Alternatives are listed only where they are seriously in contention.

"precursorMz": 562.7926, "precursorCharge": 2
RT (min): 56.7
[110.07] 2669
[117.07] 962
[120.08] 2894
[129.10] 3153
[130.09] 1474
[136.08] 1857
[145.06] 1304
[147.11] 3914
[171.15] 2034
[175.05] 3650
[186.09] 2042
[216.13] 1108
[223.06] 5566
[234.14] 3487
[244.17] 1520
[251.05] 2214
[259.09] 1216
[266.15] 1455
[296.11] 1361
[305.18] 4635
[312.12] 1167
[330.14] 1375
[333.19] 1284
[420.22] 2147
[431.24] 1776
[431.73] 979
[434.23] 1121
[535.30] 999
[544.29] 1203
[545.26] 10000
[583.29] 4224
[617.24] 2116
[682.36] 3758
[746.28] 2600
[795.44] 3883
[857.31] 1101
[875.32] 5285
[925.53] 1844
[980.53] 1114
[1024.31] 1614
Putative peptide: GSGQLVYSWK - almost certain, 99%
PTMs: none
Formula: C52H77N13O15
Theoretical neutral mass: 1123.5662 Da
Precursor mass error: +3.9 ppm
Share of listed intensity explained: 30%
Backbone bonds with an ion: 7 of 9
Organism: Rattus norvegicus
Measured neutral mass: 1123.571 Da
Matched peaks: y4 583.29, y1 147.11, y6 795.44, y5 682.36, y1-H2O 129.10, y3 420.22, immonium Y 136.08, y1-NH3 130.09, b2 145.06, y2 333.19, y8 980.53, a2 117.07

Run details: Sample species: Rattus norvegicus. Sample details: strain: BXH6 recombinant inbred; material: liver; genotype: wild type. Digestion enzyme: trypsin. Setup: Orbitrap Exploris 480, HCD.